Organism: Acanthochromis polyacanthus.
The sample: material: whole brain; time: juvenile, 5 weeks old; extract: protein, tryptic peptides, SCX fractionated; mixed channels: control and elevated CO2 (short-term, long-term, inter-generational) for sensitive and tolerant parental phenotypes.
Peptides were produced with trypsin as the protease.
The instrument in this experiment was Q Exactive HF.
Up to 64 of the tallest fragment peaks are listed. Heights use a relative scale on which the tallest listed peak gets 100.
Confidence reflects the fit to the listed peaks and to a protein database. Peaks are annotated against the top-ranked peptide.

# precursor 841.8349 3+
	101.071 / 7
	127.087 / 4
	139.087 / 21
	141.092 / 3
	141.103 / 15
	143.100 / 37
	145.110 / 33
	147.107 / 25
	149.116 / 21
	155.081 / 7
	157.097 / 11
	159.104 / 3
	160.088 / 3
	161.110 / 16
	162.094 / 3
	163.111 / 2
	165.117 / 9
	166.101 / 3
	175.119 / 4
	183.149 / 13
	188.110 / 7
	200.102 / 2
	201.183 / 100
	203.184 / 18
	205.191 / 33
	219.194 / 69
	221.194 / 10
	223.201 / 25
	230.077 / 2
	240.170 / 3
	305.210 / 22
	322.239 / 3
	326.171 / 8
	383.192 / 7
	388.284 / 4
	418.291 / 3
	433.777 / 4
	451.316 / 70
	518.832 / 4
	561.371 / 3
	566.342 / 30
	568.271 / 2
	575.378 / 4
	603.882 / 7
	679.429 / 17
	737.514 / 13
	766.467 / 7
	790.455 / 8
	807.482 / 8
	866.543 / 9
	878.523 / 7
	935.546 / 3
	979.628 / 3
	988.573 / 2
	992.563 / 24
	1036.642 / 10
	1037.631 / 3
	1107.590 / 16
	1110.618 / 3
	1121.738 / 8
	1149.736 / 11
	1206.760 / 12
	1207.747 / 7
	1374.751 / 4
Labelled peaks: [(451.32, "y1 +K[+304.2054]"), (566.34, "y2 +D"), (679.43, "y3 +I"), (807.48, "y4 +Q"), (878.52, "y5 +A"), (935.55, "y6 +G"), (992.56, "y7 +G"), (1107.59, "y8 +D"), (1374.75, "y11 +GPI"), (737.51, "b1 +[+304.2054]-K[+304.2054]"), (866.54, "b2 +E"), (433.78, "b2 2+"), (979.63, "b3 +L"), (1036.64, "b4 +G"), (518.83, "b4 2+"), (1149.74, "b5 +L"), (575.38, "b5 2+"), (1206.76, "b6 +G"), (603.88, "b6 2+"), (766.47, "b9 2+ +PID"), (790.46, "y4-NH3"), (1121.74, "a5"), (230.08, "internal DGG"), (326.17, "internal PID"), (383.19, "internal GPID"), (101.07, "Q immonium"), (305.21, "cleaved tag")]
Proposed sequence: [+304.2054]-K[+304.2054]ELGLGPIDGGAQIDK[+304.2054]
Estimated probability: 99%
Calculated monoisotopic mass: 2522.4836 Da | Backbone bonds with an ion: 14 of 15 | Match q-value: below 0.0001 | Taxon: Acanthochromis polyacanthus